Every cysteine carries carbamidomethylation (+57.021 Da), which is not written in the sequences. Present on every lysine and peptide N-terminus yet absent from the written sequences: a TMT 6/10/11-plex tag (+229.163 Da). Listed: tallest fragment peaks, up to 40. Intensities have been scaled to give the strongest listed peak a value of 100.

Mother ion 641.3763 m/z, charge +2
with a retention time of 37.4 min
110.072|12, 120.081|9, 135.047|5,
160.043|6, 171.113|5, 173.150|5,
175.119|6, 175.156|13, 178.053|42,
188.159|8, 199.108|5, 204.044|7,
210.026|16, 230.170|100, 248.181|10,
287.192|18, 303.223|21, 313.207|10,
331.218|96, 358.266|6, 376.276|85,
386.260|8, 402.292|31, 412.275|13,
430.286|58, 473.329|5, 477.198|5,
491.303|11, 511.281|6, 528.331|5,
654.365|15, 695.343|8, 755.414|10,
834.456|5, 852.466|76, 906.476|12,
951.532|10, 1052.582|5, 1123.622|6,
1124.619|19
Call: TVPTYDK 0.99
Molecular formula: C53[13C]8H98N10[15N]2O17
Monoisotopic mass: 1280.7382 Da
Error: -0.1 ppm
Explained intensity: 71%
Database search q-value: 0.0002
Measured neutral mass: 1280.738 Da
Residues the ladder does not order: none
Fragment matches:
internal PT-CO 171.11
internal PT 199.11
intact tag 230.17
a1 303.22
b1 331.22
y1-H2O 358.27
y1 376.28
a2 402.29
b2-H2O 412.28
b2 430.29
internal PTYD 477.20
y2 491.30
y3 654.37
y4 755.41
y5-H2O 834.46
y5 852.47
b6 906.48
y6 951.53

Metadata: The peptides come from proteins digested with trypsin.